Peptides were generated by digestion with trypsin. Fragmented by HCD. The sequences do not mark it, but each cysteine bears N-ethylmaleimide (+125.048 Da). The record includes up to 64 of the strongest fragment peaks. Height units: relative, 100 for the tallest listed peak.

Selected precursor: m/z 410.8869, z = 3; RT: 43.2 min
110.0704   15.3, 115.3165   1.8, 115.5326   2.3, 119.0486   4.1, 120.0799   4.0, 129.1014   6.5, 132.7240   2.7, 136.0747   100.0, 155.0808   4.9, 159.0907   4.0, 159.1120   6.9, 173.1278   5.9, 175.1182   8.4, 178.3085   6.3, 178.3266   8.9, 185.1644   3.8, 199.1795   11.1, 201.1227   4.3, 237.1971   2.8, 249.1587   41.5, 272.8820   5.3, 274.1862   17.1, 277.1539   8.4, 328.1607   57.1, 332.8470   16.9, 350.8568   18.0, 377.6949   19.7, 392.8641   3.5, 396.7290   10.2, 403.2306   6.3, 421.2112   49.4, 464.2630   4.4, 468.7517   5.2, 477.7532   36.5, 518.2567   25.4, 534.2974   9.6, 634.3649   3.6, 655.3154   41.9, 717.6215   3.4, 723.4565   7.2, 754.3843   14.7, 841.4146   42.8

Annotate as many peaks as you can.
[(110.0704, "immonium H"), (136.0747, "immonium Y"), (173.1278, "internal-IS-28"), (175.1182, "y1"), (201.1227, "internal-IS"), (249.1587, "a2"), (274.1862, "y2"), (277.1539, "b2"), (328.1607, "y5^2"), (377.6949, "y6^2"), (403.2306, "y3"), (421.2112, "y7^2"), (468.7517, "y8-18^2"), (477.7532, "y8^2"), (518.2567, "y4"), (534.2974, "y9^2"), (655.3154, "y5"), (754.3843, "y6"), (841.4146, "y7")]

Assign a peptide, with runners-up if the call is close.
{"YLISVHDEVR": "99%"}

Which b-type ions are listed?
b2.

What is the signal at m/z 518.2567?
m/z 518.2567 is y4: the last 4 residues (DEVR), charge 1+.

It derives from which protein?
Mitochondrial DNA polymerase catalytic subunit (RHTO0S_13e00782g, A0A061BIB1, Rhodotorula toruloides), residues 1299 to 1308 (other genes whose proteins hold it: 2).